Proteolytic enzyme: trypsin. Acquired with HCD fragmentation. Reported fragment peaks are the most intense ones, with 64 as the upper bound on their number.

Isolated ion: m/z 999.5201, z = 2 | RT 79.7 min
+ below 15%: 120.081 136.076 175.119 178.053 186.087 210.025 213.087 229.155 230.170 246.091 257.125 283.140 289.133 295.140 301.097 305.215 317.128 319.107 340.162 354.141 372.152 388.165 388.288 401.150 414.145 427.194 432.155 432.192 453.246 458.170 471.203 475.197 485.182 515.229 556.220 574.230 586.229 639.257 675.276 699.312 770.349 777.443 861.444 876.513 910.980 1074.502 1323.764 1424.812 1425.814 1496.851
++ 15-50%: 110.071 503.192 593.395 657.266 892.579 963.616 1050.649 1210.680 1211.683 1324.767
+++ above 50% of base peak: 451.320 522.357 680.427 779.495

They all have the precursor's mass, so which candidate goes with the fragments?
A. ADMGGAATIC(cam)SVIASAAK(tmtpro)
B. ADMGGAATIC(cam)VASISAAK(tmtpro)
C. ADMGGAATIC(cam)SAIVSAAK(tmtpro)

C = ADMGGAATIC(cam)SAIVSAAK(tmtpro). Matched b and y fragment ions: 13 for A, 12 for B and 15 for C.

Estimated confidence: 0.99
Identified fragments: 186.087 is internal-GGA | 246.091 is internal-MGG | 257.125 is internal-GGAA | 301.097 is internal-C(cam)SA-H2O | 305.215 is cleaved tag | 317.128 is internal-MGGA | 319.107 is internal-C(cam)SA | 414.145 is b5-H2O | 432.155 is b5 | 432.192 is internal-IC(cam)SA | 451.320 is y1 | 475.197 is a6 | 485.182 is b6-H2O | 503.192 is b6 | 522.357 is y2 | 556.220 is b7-H2O | 574.230 is b7 | 593.395 is y3 | 657.266 is b8-H2O | 675.276 is b8 | 680.427 is y4 | 770.349 is b9-H2O | 779.495 is y5 | 892.579 is y6 | 963.616 is y7 | 1050.649 is y8 | 1210.680 is y9 | 1323.764 is y10 | 1424.812 is y11